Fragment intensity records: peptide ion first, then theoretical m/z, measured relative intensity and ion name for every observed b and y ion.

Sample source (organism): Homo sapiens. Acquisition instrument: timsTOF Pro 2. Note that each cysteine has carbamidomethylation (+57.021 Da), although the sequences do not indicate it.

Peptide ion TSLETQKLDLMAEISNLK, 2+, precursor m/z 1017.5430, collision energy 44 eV
<pre>
374.240 / 69.8 y3
431.214 / 33.7 b4
461.272 / 14.0 y4
532.261 / 80.2 b5
574.356 / 55.8 y5
660.320 / 12.8 b6
703.398 / 12.8 y6
774.436 / 53.5 y7
788.415 / 12.8 b7
901.499 / 27.9 b8
905.476 / 68.6 y8
1016.526 / 40.7 b9
1018.560 / 100.0 y9
1133.587 / 34.9 y10
1246.671 / 11.6 y11
1260.650 / 47.7 b11
1374.766 / 44.2 y12
1502.825 / 46.5 y13
1603.872 / 29.1 y14
</pre>

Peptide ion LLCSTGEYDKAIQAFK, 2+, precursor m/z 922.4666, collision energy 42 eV
<pre>
294.181 / 52.0 y2
365.218 / 11.8 y3
387.206 / 41.2 b3
493.277 / 69.6 y4
575.286 / 83.3 b5
606.361 / 100.0 y5
677.398 / 31.4 y6
805.493 / 33.3 y7
924.413 / 22.5 b8
1039.440 / 41.2 b9
1083.583 / 28.4 y9
1212.626 / 28.4 y10
1269.647 / 10.8 y11
1370.695 / 42.2 y12
1457.727 / 13.7 y13
1617.758 / 60.8 y14
</pre>

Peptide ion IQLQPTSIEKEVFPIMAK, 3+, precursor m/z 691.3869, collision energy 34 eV
<pre>
242.150 / 43.4 b2
349.190 / 50.4 y3
355.234 / 38.8 b3
483.293 / 43.4 b4
559.327 / 100.0 y5
652.868 / 45.0 y11^2+
706.396 / 25.6 y6
746.908 / 21.7 y13^2+
795.434 / 44.2 y14^2+
805.464 / 17.8 y7
859.463 / 34.9 y15^2+
916.005 / 63.6 y16^2+
934.507 / 21.7 y8
963.524 / 18.6 b17^2+
980.035 / 61.2 y17^2+
1010.552 / 20.2 b9
1062.602 / 20.2 y9
1191.644 / 21.7 y10
</pre>

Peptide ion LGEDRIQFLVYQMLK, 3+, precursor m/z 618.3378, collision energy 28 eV
<pre>
521.294 / 55.6 y8^2+
682.359 / 8.9 y5
781.428 / 100.0 y6
870.461 / 51.9 y14^2+
894.512 / 49.6 y7
959.495 / 25.9 b8
</pre>

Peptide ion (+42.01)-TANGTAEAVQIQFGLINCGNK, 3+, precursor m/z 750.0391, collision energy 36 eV
<pre>
318.177 / 24.1 y3
329.146 / 36.2 b3
386.167 / 10.3 b4
478.208 / 69.8 y4
487.215 / 34.5 b5
558.252 / 22.4 b6
592.251 / 100.0 y5
687.294 / 25.9 b7
705.335 / 53.5 y6
758.332 / 48.3 b8
818.419 / 48.3 y7
857.400 / 8.6 b9
875.440 / 58.6 y8
960.486 / 40.5 y18^2+
1022.509 / 59.5 y9
1098.543 / 25.9 b11
1150.567 / 17.2 y10
1263.651 / 36.2 y11
1391.710 / 44.8 y12
</pre>

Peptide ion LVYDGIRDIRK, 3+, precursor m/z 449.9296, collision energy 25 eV
<pre>
344.217 / 26.2 y5^2+
416.298 / 33.5 y3
429.269 / 27.4 y7^2+
486.783 / 16.8 y8^2+
568.315 / 100.0 y9^2+
617.849 / 33.0 y10^2+
687.426 / 22.4 y5
932.484 / 30.2 b8
972.559 / 5.6 y8
</pre>